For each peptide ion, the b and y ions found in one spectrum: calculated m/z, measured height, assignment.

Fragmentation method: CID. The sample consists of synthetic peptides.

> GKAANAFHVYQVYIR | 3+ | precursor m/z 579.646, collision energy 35
<pre>
175.119; I=1 [y(1)+],
186.124; I=5 [b(2)+],
226.137; I=1 [y(3)++],
257.143; I=2 [b(6)++],
257.161; I=2 [b(3)+],
288.203; I=1 [y(2)+],
328.198; I=1 [b(4)+],
330.677; I=1 [b(7)++],
339.700; I=1 [y(5)++],
399.206; I=14 [b(8)++],
421.232; I=1 [y(6)++],
442.241; I=1 [b(5)+],
448.741; I=12 [b(9)++],
451.266; I=5 [y(3)+],
470.766; I=1 [y(7)++],
513.278; I=1 [b(6)+],
530.272; I=5 [b(10)++],
539.296; I=4 [y(8)++],
550.335; I=7 [y(4)+],
594.301; I=2 [b(11)++],
612.830; I=3 [y(9)++],
643.836; I=4 [b(12)++],
648.348; I=3 [y(10)++],
660.346; I=2 [b(7)+],
678.393; I=10 [y(5)+],
705.370; I=7 [y(11)++],
725.367; I=2 [b(13)++],
740.888; I=19 [y(12)++],
776.407; I=100 [y(13)++],
781.909; I=1 [b(14)++],
797.405; I=5 [b(8)+],
840.454; I=1 [y(14)++],
841.457; I=21 [y(6)+],
896.474; I=1 [b(9)+],
940.525; I=5 [y(7)+],
1059.537; I=1 [b(10)+],
1077.584; I=2 [y(8)+],
1187.596; I=1 [b(11)+],
1224.652; I=1 [y(9)+],
1295.690; I=1 [y(10)+]
</pre>

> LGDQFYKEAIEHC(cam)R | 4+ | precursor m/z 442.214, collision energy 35
<pre>
158.074; I=1 [y(3)+++],
168.078; I=1 [y(2)++],
171.113; I=1 [b(2)+],
175.119; I=1 [y(1)+],
201.089; I=1 [y(4)+++],
236.608; I=1 [y(3)++],
238.783; I=1 [y(5)+++],
262.462; I=1 [y(6)+++],
286.140; I=1 [b(3)+],
301.129; I=1 [y(4)++],
305.476; I=1 [y(7)+++],
335.150; I=1 [y(2)+],
348.175; I=1 [y(8)+++],
357.671; I=1 [y(5)++],
393.190; I=1 [y(6)++],
402.529; I=1 [y(9)+++],
414.198; I=1 [b(4)+],
451.552; I=1 [y(10)+++],
457.711; I=1 [y(7)++],
472.209; I=2 [y(3)+],
477.902; I=1 [b(12)+++],
491.237; I=1 [b(8)++],
494.238; I=7 [y(11)+++],
521.759; I=1 [y(8)++],
526.756; I=1 [b(9)++],
531.245; I=1 [b(13)+++],
532.581; I=22 [y(12)+++],
551.588; I=100 [y(13)+++],
561.267; I=1 [b(5)+],
583.298; I=1 [b(10)++],
601.251; I=2 [y(4)+],
603.290; I=2 [y(9)++],
647.819; I=1 [b(11)++],
676.824; I=3 [y(10)++],
714.335; I=1 [y(5)+],
716.349; I=1 [b(12)++],
724.330; I=1 [b(6)+],
740.854; I=1 [y(11)++],
785.372; I=1 [y(6)+],
796.364; I=1 [b(13)++],
798.367; I=1 [y(12)++],
826.878; I=1 [y(13)++],
852.425; I=1 [b(7)+],
914.415; I=1 [y(7)+],
1052.505; I=1 [b(9)+],
1165.589; I=1 [b(10)+]
</pre>

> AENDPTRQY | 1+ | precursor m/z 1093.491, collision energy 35
<pre>
310.140; I=1 [y(2)+],
430.157; I=1 [b(4)+],
466.241; I=2 [y(3)+],
527.210; I=1 [b(5)+],
567.289; I=1 [y(4)+],
628.257; I=1 [b(6)+],
664.341; I=100 [y(5)+],
779.368; I=1 [y(6)+],
784.358; I=4 [b(7)+],
893.411; I=10 [y(7)+],
912.417; I=3 [b(8)+],
1022.454; I=1 [y(8)+]
</pre>

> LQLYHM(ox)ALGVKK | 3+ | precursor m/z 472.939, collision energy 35
<pre>
138.108; I=1 [y(2)++],
147.113; I=1 [y(1)+],
216.152; I=1 [y(4)++],
242.150; I=14 [b(2)+],
272.694; I=1 [y(5)++],
275.208; I=1 [y(2)+],
308.213; I=1 [y(6)++],
328.182; I=1 [b(5)++],
355.234; I=3 [b(3)+],
374.276; I=1 [y(3)+],
381.731; I=2 [y(7)++],
401.699; I=1 [b(6)++],
431.298; I=5 [y(4)+],
437.218; I=2 [b(7)++],
450.260; I=6 [y(8)++],
493.760; I=1 [b(8)++],
518.297; I=1 [b(4)+],
531.792; I=11 [y(9)++],
544.382; I=2 [y(5)+],
571.805; I=1 [b(10)++],
588.334; I=100 [y(10)++],
615.419; I=1 [y(6)+],
635.852; I=2 [b(11)++],
652.363; I=12 [y(11)++],
655.356; I=1 [b(5)+],
762.454; I=1 [y(7)+],
802.392; I=1 [b(6)+],
873.429; I=1 [b(7)+],
899.513; I=1 [y(8)+],
986.513; I=1 [b(8)+],
1043.534; I=1 [b(9)+],
1062.576; I=1 [y(9)+],
1142.603; I=1 [b(10)+]
</pre>

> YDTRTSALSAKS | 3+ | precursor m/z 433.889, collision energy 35
<pre>
153.095; I=1 [y(3)++],
234.145; I=9 [y(2)+],
253.153; I=10 [y(5)++],
279.098; I=18 [b(2)+],
288.671; I=1 [y(6)++],
305.182; I=6 [y(3)+],
319.151; I=2 [b(5)++],
332.187; I=2 [y(7)++],
362.667; I=8 [b(6)++],
382.711; I=3 [y(8)++],
392.214; I=45 [y(4)+],
398.185; I=16 [b(7)++],
454.727; I=8 [b(8)++],
460.762; I=2 [y(9)++],
498.243; I=4 [b(9)++],
505.298; I=28 [y(5)+],
511.285; I=100 [y(10)++],
533.762; I=2 [b(10)++],
536.246; I=4 [b(4)+],
568.799; I=37 [y(11)++],
576.335; I=6 [y(6)+],
597.809; I=6 [b(11)++],
637.294; I=5 [b(5)+],
663.367; I=1 [y(7)+],
724.326; I=2 [b(6)+],
764.415; I=1 [y(8)+],
795.363; I=10 [b(7)+],
908.447; I=1 [b(8)+],
995.479; I=1 [b(9)+],
1066.516; I=1 [b(10)+]
</pre>

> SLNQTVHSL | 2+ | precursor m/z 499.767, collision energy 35
<pre>
201.123; I=28 [b(2)+],
219.134; I=8 [y(2)+],
228.134; I=1 [y(4)++],
315.166; I=6 [b(3)+],
342.687; I=1 [y(6)++],
356.193; I=35 [y(3)+],
390.704; I=26 [b(7)++],
399.709; I=65 [y(7)++],
434.220; I=49 [b(8)++],
443.225; I=28 [b(4)+],
455.261; I=23 [y(4)+],
456.251; I=13 [y(8)++],
544.273; I=9 [b(5)+],
556.309; I=40 [y(5)+],
643.341; I=11 [b(6)+],
684.367; I=19 [y(6)+],
780.400; I=11 [b(7)+],
798.410; I=100 [y(7)+],
867.432; I=12 [b(8)+],
911.495; I=1 [y(8)+]
</pre>

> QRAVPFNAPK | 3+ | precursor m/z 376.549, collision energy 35
<pre>
143.087; I=1 [b(2)++],
147.113; I=1 [y(1)+],
158.105; I=1 [y(3)++],
178.606; I=1 [b(3)++],
215.126; I=6 [y(4)++],
228.140; I=28 [b(4)++],
244.166; I=2 [y(2)+],
276.666; I=16 [b(5)++],
285.167; I=1 [b(2)+],
315.203; I=4 [y(3)+],
337.187; I=100 [y(6)++],
350.200; I=12 [b(6)++],
356.204; I=10 [b(3)+],
386.721; I=1 [y(7)++],
407.222; I=6 [b(7)++],
422.240; I=1 [y(8)++],
429.246; I=17 [y(4)+],
442.741; I=2 [b(8)++],
455.272; I=61 [b(4)+],
491.267; I=2 [b(9)++],
500.290; I=1 [y(9)++],
552.325; I=1 [b(5)+],
576.314; I=9 [y(5)+],
673.367; I=31 [y(6)+],
699.394; I=1 [b(6)+],
772.435; I=1 [y(7)+],
813.437; I=1 [b(7)+],
843.472; I=1 [y(8)+],
884.474; I=1 [b(8)+]
</pre>

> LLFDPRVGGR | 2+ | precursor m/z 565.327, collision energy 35
<pre>
175.119; I=1 [y(1)+],
227.175; I=2 [b(2)+],
232.140; I=1 [y(2)+],
272.669; I=1 [y(5)++],
289.162; I=2 [y(3)+],
321.196; I=100 [y(6)++],
374.244; I=1 [b(3)+],
378.709; I=1 [y(7)++],
388.230; I=4 [y(4)+],
452.243; I=2 [y(8)++],
489.271; I=7 [b(4)+],
508.785; I=1 [y(9)++],
586.324; I=1 [b(5)+],
641.384; I=10 [y(6)+],
742.425; I=1 [b(6)+],
756.411; I=1 [y(7)+],
841.493; I=1 [b(7)+],
898.515; I=1 [b(8)+],
903.480; I=1 [y(8)+],
955.536; I=1 [b(9)+],
1016.564; I=1 [y(9)+]
</pre>

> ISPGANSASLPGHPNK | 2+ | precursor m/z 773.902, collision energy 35
<pre>
261.156; I=1 [y(2)+],
298.176; I=1 [b(3)+],
355.198; I=1 [b(4)+],
358.208; I=4 [y(3)+],
425.233; I=1 [y(8)++],
426.235; I=1 [b(5)+],
495.267; I=1 [y(4)+],
504.267; I=1 [y(10)++],
540.278; I=1 [b(6)+],
552.289; I=1 [y(5)+],
561.289; I=1 [y(11)++],
595.302; I=1 [b(13)++],
596.807; I=1 [y(12)++],
625.318; I=1 [y(13)++],
627.310; I=1 [b(7)+],
649.342; I=17 [y(6)+],
673.844; I=100 [y(14)++],
698.347; I=3 [b(8)+],
700.849; I=1 [b(15)++],
717.360; I=6 [y(15)++],
762.426; I=2 [y(7)+],
785.379; I=1 [b(9)+],
849.458; I=5 [y(8)+],
898.463; I=4 [b(10)+],
920.495; I=3 [y(9)+],
995.516; I=1 [b(11)+],
1007.527; I=3 [y(10)+],
1052.537; I=1 [b(12)+],
1121.570; I=3 [y(11)+],
1189.596; I=5 [b(13)+],
1192.607; I=1 [y(12)+],
1249.628; I=1 [y(13)+],
1286.649; I=1 [b(14)+],
1346.681; I=1 [y(14)+],
1400.692; I=1 [b(15)+],
1433.713; I=1 [y(15)+]
</pre>

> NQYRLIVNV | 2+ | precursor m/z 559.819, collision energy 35
<pre>
232.129; I=44 [y(2)+],
243.109; I=17 [b(2)+],
331.198; I=39 [y(3)+],
338.182; I=1 [b(5)++],
357.237; I=1 [y(6)++],
394.724; I=7 [b(6)++],
406.172; I=5 [b(3)+],
444.259; I=28 [b(7)++],
444.282; I=28 [y(4)+],
501.280; I=70 [b(8)++],
675.357; I=9 [b(5)+],
713.467; I=7 [y(6)+],
788.441; I=79 [b(6)+],
876.530; I=27 [y(7)+],
887.510; I=100 [b(7)+],
1001.553; I=4 [b(8)+],
1004.589; I=1 [y(8)+]
</pre>